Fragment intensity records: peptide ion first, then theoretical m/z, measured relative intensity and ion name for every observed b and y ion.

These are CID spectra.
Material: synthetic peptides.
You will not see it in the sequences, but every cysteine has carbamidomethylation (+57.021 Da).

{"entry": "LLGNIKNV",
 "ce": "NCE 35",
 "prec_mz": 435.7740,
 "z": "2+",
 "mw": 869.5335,
 "x": [227.175, 232.129, 284.197, 322.690, 360.224, 377.235, 379.232, 398.240, 473.308, 511.324, 587.351, 639.419, 644.373, 753.462, 757.457],
 "int": [31, 5, 3, 1, 12, 8, 15, 6, 6, 10, 4, 8, 100, 11, 8],
 "assignment": ["b2", "y2", "b3", "y6 2+", "y3", "b7 2+", "y7 2+", "b4", "y4", "b5", "y5", "b6", "y6", "b7", "y7"]}

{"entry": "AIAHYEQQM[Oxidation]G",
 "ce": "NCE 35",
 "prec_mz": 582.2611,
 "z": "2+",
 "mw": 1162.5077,
 "x": [223.075, 351.133, 393.224, 471.227, 479.192, 490.201, 544.745, 546.743, 556.288, 685.330, 771.298, 813.389, 908.357, 941.448, 979.394],
 "int": [9, 7, 2, 9, 7, 3, 100, 1, 3, 14, 2, 21, 1, 30, 3],
 "assignment": ["y2", "y3", "b4", "b8 2+", "y4", "y8 2+", "b9 2+", "y9 2+", "b5", "b6", "y6", "b7", "y7", "b8", "y8"]}

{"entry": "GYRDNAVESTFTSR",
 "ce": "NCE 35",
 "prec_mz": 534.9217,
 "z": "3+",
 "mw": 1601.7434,
 "x": [262.151, 349.677, 363.199, 388.688, 414.198, 453.209, 463.733, 492.220, 496.725, 510.267, 547.249, 611.315, 613.786, 620.783, 671.307, 677.300, 698.347, 776.369, 827.389, 905.411],
 "int": [11, 21, 47, 42, 21, 26, 11, 5, 26, 100, 47, 37, 5, 32, 16, 26, 42, 32, 58, 11],
 "assignment": ["y2", "y6 2+", "y3", "b7 2+", "y7 2+", "b8 2+", "y8 2+", "b4", "b9 2+", "y4", "b10 2+", "y5", "y11 2+", "b11 2+", "b12 2+", "b6", "y6", "b7", "y7", "b8"]}